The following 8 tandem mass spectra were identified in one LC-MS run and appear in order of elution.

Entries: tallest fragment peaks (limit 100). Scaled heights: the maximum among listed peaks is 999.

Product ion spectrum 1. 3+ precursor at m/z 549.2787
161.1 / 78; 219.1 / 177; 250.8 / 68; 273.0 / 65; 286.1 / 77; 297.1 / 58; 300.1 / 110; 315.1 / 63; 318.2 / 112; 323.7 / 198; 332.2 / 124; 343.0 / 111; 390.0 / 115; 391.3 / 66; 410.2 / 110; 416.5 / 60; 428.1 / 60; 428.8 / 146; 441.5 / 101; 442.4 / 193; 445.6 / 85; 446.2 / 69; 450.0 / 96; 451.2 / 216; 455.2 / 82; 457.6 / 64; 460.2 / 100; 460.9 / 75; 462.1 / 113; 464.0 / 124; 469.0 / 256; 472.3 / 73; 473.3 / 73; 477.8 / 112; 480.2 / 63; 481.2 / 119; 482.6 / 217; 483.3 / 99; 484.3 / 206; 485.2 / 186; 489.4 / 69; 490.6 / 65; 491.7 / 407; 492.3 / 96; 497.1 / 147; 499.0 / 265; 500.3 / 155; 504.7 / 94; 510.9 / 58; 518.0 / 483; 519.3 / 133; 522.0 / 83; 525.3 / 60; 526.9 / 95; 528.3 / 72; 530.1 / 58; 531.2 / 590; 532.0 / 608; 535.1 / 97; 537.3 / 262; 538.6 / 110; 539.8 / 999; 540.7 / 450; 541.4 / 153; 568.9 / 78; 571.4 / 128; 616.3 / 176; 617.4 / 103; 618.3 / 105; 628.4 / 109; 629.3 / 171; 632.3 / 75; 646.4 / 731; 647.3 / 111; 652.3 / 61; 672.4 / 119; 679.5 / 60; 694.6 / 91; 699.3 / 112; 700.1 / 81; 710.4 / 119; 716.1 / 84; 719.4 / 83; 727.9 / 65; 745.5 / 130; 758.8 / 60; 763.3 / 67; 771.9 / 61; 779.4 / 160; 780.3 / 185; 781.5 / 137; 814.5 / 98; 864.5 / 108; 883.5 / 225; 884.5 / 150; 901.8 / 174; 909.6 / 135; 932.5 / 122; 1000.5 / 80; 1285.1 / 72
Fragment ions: 518.0 is y4, 646.4 is y5 +Q, 323.7 is y5++, 745.5 is y6 +V, 538.6 is y9++ +QDS, 652.3 is y11++ +EV, 472.3 is b4, 571.4 is b5 +V, 699.3 is b6 +Q, 814.5 is b7 +D, 451.2 is b8++ +S, 1000.5 is b9 +V, 672.4 is b12++ +QQS, 500.3 is y4-H2O, 628.4 is y5-H2O, 455.2 is b4-NH3, 883.5 is b8-H2O, 442.4 is b8-H2O++, 491.7 is b9-H2O++, 647.3 is y5 isotope, 884.5 is b8-H2O isotope
Suggested sequence: IQTEVQDSVQQSQR
Probability: 99%
Intensity explained: 27%
Bond coverage: 9 of 13

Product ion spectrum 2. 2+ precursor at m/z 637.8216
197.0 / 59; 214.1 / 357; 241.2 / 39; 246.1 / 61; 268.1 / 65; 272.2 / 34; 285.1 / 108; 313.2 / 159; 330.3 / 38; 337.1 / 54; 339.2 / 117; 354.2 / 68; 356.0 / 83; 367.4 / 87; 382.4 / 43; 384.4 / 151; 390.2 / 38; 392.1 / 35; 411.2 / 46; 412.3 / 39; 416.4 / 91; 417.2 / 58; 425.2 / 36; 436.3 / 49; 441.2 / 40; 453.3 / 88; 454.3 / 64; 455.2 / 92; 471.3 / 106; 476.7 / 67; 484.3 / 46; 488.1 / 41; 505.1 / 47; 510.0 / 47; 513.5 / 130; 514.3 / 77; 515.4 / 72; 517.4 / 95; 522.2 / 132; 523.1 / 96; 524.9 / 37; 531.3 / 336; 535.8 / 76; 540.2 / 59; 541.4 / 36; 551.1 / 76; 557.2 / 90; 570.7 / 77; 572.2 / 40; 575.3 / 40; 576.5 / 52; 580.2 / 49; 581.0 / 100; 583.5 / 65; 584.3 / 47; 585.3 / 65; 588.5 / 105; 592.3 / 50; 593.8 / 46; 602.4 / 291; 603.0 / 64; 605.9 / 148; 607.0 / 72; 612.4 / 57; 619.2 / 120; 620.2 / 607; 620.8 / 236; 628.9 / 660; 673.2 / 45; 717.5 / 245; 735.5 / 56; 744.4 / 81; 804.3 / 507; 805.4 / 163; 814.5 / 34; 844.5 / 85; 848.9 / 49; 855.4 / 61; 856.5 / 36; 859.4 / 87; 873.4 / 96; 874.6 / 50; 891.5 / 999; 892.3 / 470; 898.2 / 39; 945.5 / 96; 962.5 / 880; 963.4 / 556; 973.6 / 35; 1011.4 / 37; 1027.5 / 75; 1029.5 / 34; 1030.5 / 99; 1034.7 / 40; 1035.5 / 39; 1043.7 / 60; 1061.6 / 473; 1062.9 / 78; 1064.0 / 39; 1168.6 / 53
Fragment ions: 246.1 is y2 +AR, 416.4 is y4 +GL, 531.3 is y5 +D, 602.4 is y6 +A, 717.5 is y7 +D, 804.3 is y8 +S, 891.5 is y9 +S, 962.5 is y10 +A, 1061.6 is y11 +V, 588.5 is y12++ +N, 214.1 is b2 +VN, 313.2 is b3 +V, 384.4 is b4 +A, 471.3 is b5 +S, 744.4 is b8 +SDA, 859.4 is b9 +D, 1029.5 is b11 +GL, 873.4 is y9-H2O, 945.5 is y10-NH3, 367.4 is b4-NH3, 453.3 is b5-H2O, 540.2 is b6-H2O, 1011.4 is b11-H2O, 285.1 is a3, 628.9 is precursor-H2O++, 805.4 is y8 isotope, 874.6 is y9-H2O isotope, 892.3 is y9 isotope, 963.4 is y10 isotope
Suggested sequence: VNVASSDADGLAR
Probability: 99%
Intensity explained: 59%
Bond coverage: 10 of 12

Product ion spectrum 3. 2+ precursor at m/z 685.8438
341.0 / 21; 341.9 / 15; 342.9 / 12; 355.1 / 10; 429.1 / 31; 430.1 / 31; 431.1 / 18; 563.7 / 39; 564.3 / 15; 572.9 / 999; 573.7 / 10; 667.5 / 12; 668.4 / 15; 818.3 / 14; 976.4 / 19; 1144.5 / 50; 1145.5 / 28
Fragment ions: 1144.5 is y10, 572.9 is y10++, 563.7 is y10-H2O++, 1145.5 is y10 isotope
Suggested sequence: LIPAGTGMEYYR
Probability: 90%
Intensity explained: 83%
Bond coverage: 1 of 11

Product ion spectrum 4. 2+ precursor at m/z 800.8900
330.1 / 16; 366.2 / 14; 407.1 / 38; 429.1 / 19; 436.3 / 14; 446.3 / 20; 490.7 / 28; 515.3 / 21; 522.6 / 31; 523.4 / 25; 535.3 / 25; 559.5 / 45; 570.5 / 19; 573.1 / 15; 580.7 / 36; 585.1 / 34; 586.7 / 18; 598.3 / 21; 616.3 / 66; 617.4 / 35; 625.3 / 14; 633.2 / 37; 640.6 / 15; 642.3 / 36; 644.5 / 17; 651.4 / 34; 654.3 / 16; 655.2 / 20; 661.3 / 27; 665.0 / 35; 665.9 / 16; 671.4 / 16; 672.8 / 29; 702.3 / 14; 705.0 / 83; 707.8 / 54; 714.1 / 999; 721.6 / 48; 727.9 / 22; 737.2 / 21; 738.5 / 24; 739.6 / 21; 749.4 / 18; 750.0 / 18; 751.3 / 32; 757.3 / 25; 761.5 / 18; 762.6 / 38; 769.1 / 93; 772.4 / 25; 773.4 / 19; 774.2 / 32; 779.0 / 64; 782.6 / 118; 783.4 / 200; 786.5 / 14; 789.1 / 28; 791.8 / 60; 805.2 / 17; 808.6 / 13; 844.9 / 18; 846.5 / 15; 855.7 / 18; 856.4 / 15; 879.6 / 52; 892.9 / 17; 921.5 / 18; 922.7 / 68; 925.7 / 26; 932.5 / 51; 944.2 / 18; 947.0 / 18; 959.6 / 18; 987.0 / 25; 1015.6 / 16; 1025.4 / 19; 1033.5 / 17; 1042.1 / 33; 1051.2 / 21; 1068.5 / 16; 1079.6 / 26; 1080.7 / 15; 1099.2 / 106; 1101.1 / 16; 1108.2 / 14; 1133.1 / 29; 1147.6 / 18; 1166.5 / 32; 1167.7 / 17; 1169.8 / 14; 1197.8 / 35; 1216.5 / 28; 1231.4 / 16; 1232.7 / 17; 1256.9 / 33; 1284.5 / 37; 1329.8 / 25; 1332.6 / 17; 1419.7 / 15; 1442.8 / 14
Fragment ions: 559.5 is y5, 616.3 is y6 +G, 932.5 is y9 +QGM, 1079.6 is y10 +F, 1166.5 is y11 +S, 1329.8 is y12 +Y, 714.1 is y13++ +P, 757.3 is y14++ +S, 1284.5 is b12, 598.3 is y6-H2O, 705.0 is y13-H2O++, 651.4 is b6-H2O, 407.1 is a4, 617.4 is y6 isotope, 1080.7 is y10 isotope, 1167.7 is y11 isotope
Suggested sequence: SSPYSFQGMGLEGLK
Probability: 99%
Intensity explained: 39%
Bond coverage: 9 of 14

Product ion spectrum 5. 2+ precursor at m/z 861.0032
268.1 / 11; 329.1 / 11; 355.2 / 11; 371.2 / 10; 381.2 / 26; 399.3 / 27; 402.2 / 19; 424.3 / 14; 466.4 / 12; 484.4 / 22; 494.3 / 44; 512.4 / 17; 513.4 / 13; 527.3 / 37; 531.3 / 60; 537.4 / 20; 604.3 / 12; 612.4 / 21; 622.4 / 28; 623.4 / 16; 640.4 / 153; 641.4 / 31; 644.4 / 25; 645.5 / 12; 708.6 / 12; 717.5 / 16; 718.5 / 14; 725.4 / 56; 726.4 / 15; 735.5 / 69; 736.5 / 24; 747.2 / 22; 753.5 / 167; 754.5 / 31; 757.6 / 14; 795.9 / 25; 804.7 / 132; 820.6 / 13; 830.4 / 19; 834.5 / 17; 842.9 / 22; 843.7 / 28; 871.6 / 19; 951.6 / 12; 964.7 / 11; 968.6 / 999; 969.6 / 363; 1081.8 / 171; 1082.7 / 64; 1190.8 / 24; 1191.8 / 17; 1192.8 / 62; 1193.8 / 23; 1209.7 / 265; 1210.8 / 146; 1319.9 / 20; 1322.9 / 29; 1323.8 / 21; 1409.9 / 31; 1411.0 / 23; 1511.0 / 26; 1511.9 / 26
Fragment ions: 531.3 is y4, 644.4 is y5 +I, 968.6 is y8 +PNL, 1081.8 is y9 +I, 1209.7 is y10 +Q, 1322.9 is y11 +I, 1409.9 is y12 +S, 1511.0 is y13 +T, 804.7 is y14++ +P, 399.3 is b4, 640.4 is b6 +IQ, 753.5 is b7 +I, 1190.8 is b11, 1192.8 is y10-NH3, 381.2 is b4-H2O, 494.3 is b5-H2O, 622.4 is b6-H2O, 735.5 is b7-H2O, 484.4 is a5, 612.4 is a6, 725.4 is a7, 641.4 is b6 isotope, 645.5 is y5 isotope, 754.5 is b7 isotope, 969.6 is y8 isotope, 1082.7 is y9 isotope, 1193.8 is y10-NH3 isotope, 1210.8 is y10 isotope, 1323.8 is y11 isotope, 1411.0 is y12 isotope, 1511.9 is y13 isotope
Suggested sequence: IPTSIQIPNLIEVQR
Probability: 99%
Intensity explained: 86%
Bond coverage: 9 of 14

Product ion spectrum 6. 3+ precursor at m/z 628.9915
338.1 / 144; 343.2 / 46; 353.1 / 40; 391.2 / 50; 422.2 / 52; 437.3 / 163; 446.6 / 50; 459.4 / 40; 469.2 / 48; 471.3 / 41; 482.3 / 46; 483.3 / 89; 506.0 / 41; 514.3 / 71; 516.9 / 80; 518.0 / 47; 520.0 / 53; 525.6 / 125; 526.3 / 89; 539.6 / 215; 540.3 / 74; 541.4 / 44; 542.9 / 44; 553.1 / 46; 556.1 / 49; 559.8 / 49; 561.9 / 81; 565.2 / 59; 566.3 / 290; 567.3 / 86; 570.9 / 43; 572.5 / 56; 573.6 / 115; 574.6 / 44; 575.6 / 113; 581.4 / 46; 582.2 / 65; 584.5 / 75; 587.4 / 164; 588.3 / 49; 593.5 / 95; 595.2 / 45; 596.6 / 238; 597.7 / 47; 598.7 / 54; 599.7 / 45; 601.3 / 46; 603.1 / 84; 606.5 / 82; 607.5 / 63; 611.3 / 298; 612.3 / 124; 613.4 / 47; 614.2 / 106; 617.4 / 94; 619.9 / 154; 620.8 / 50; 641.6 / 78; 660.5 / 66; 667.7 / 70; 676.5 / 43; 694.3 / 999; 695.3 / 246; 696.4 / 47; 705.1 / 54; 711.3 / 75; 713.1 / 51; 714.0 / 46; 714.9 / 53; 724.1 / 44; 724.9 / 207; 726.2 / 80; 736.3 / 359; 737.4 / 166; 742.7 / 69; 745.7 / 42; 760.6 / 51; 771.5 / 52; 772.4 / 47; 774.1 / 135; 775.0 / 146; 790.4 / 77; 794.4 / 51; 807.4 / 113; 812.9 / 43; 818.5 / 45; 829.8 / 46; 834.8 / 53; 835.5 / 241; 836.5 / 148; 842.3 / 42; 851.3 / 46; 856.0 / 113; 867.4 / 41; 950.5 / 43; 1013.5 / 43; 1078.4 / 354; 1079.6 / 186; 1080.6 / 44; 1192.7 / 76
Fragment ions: 338.1 is y2 +YR, 437.3 is y3 +V, 566.3 is y4 +E, 694.3 is y5 +Q, 807.4 is y6 +I, 525.6 is y8++ +NE, 575.6 is y9++ +V, 736.3 is b6, 835.5 is b7 +V, 1078.4 is b9 +NE, 596.6 is b10++ +I, 724.9 is b12++ +QE, 856.0 is b14++ +VY, 790.4 is y6-NH3, 587.4 is b10-H2O++, 567.3 is y4 isotope, 695.3 is y5 isotope, 737.4 is b6 isotope, 836.5 is b7 isotope, 1079.6 is b9 isotope
Suggested sequence: ALQM(ox)YLVNEIQEVYR
Probability: 99%
Intensity explained: 46%
Bond coverage: 8 of 14

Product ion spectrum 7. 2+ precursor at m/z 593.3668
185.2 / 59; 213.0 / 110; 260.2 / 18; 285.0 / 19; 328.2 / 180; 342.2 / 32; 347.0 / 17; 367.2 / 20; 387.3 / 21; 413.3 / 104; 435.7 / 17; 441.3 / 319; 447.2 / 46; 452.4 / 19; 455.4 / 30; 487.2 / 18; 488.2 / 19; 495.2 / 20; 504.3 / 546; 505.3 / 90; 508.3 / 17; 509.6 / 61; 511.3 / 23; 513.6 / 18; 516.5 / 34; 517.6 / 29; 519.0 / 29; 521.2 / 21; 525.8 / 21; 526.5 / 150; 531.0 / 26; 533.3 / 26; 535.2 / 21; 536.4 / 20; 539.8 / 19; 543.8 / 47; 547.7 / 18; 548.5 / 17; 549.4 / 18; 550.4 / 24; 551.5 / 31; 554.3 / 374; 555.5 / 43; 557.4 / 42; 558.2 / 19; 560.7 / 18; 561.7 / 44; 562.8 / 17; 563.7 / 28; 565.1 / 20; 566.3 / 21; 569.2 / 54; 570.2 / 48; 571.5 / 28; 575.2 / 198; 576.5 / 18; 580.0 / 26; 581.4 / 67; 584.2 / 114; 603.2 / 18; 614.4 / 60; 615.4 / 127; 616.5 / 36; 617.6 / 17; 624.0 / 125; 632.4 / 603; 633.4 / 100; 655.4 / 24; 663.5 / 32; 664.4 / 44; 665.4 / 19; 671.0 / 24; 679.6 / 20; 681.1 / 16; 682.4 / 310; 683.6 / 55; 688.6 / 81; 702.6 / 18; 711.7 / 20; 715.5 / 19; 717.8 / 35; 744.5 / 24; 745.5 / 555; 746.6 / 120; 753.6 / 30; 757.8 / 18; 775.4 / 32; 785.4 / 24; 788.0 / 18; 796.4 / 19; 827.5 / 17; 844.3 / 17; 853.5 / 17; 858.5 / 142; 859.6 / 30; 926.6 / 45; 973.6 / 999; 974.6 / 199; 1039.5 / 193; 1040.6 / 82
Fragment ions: 504.3 is y4, 632.4 is y5 +Q, 745.5 is y6 +I, 858.5 is y7 +L, 973.6 is y8 +D, 543.8 is y9++ +I, 213.0 is b2 +VI, 328.2 is b3 +D, 441.3 is b4 +L, 554.3 is b5 +I, 682.4 is b6 +Q, 926.6 is b8 +PF, 1039.5 is b9 +L, 615.4 is y5-NH3, 664.4 is b6-H2O, 185.2 is a2, 413.3 is a4, 584.2 is precursor-H2O++, 505.3 is y4 isotope, 555.5 is b5 isotope, 616.5 is y5-NH3 isotope, 633.4 is y5 isotope, 683.6 is b6 isotope, 746.6 is y6 isotope, 859.6 is y7 isotope, 974.6 is y8 isotope, 1040.6 is b9 isotope
Suggested sequence: VIDLIQPFLK
Probability: 99%
Intensity explained: 71%
Bond coverage: 8 of 9

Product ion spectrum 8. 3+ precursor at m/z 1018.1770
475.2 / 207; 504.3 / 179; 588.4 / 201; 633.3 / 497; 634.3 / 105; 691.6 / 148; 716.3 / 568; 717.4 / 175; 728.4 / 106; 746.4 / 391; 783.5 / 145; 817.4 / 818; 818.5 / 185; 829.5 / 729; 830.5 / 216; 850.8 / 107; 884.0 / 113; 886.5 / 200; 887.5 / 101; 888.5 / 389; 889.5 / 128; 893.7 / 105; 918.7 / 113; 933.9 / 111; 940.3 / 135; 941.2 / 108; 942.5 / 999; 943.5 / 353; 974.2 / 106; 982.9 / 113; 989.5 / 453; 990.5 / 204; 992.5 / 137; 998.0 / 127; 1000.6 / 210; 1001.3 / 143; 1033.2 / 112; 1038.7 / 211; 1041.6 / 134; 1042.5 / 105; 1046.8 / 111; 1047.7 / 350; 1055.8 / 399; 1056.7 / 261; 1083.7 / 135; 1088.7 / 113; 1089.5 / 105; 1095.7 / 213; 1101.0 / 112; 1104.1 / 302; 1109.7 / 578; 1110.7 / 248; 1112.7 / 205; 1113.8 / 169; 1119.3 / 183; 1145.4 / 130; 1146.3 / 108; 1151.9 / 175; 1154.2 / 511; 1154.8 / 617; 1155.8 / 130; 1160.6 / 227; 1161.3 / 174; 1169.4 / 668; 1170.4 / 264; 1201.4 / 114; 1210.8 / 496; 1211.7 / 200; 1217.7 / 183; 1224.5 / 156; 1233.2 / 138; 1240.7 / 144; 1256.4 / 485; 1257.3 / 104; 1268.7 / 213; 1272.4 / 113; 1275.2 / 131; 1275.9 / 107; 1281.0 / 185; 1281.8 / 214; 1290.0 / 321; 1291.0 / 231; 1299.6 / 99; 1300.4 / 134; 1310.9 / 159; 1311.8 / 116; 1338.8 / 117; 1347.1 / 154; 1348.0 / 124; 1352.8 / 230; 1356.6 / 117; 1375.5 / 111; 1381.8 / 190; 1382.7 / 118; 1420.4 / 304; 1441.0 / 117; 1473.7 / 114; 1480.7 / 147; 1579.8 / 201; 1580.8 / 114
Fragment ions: 504.3 is y4, 633.3 is y5 +E, 746.4 is y6 +I, 817.4 is y7 +A, 888.5 is y8 +A, 989.5 is y9 +T, 1088.7 is y10 +V, 1217.7 is y11 +E, 1473.7 is y13 +QQ, 886.5 is y16++ +AQV, 1256.4 is y23++, 1299.6 is y24++ +S, 1420.4 is y26++ +QL, 1352.8 is b13, 1480.7 is b14 +Q, 1579.8 is b15 +V, 918.7 is b17++ +QQ, 982.9 is b18++ +E, 1154.2 is b22++, 1210.8 is b23++ +I, 1275.2 is b24++ +E, 1310.9 is b25++ +A, 1375.5 is b26++ +E, 728.4 is y6-H2O, 992.5 is b9-H2O, 1109.7 is b21-H2O++, 634.3 is y5 isotope, 818.5 is y7 isotope, 889.5 is y8 isotope, 990.5 is y9 isotope, 1580.8 is b15 isotope
Suggested sequence: NVQLSPELEEAAAQVQQEVTAAIEAEER
Probability: 99%
Intensity explained: 36%
Bond coverage: 17 of 27

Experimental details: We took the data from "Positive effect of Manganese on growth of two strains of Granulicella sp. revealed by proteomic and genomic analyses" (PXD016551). Material from Granulicella sp. was analysed. Recorded for this sample: strain: WH15; genome: CP042596; material: cells (cytosolic protein extract); time: day 4 of growth; medium: PSYL5 medium. Protease for the digest: trypsin. MS2 spectra: CID, acquired on LTQ Orbitrap Velos. The fragment scans are low resolution (about ±0.5 m/z).